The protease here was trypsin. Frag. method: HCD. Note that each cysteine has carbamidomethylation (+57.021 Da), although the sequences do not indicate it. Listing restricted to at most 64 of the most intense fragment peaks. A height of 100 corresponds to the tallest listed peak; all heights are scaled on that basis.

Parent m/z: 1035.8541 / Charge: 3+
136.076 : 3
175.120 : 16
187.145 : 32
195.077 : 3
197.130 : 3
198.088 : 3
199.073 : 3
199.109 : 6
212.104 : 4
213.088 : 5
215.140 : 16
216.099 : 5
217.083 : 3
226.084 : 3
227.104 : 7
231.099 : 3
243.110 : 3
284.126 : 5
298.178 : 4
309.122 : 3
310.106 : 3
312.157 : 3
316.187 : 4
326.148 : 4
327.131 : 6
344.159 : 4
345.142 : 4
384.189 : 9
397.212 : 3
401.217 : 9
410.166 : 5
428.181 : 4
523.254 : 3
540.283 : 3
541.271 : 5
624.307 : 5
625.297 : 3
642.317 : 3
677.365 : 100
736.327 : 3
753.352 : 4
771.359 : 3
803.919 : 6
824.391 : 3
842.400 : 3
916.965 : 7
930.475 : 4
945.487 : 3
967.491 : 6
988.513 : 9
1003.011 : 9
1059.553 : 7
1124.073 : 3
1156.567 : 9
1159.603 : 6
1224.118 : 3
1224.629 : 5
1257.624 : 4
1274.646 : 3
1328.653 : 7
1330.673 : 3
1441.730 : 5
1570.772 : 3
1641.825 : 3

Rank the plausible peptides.
TLTNQTEAELATPEGIYERPVDYLPER, 99%

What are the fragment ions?
677.365 y5, 187.145 a2, 215.140 b2, 175.120 y1, 401.217 y3, 988.513 y8, 1003.011 y17++, 384.189 y3-NH3, 916.965 y15++, 1059.553 y18++, 227.104 int. PE, 1159.603 y20++, 967.491 y16++, 803.919 y13++, 199.109 int. TP, 284.126 int. PEG, 1224.629 y21++ iso1, 213.088 int. TE-H2O, 216.099 int. TN, 344.159 int. TNQ, 316.187 b3, 326.148 int. TNQ-H2O, 298.178 b3-H2O, 642.317 b6-NH3, 243.110 int. NQ, 1124.073 y19++, 231.099 int. TE, 197.130 b2-H2O, 136.076 immonium Y, 771.359 b7-NH3, 842.400 b8-NH3, 1224.118 y21++, 312.157 int. PVD, 397.212 int. PEGI, 1274.646 y22++, 198.088 int. TN-H2O, 540.283 b5-H2O

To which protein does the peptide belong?
Prolyl 4-hydroxylase subunit alpha-2 (P4HA2, O15460), residues 261 to 287.

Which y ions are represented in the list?
y1, y3, y5, y8, y13, y15, y16, y17, y18, y19, y20, y21 and y22.

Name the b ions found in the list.
b2 and b3.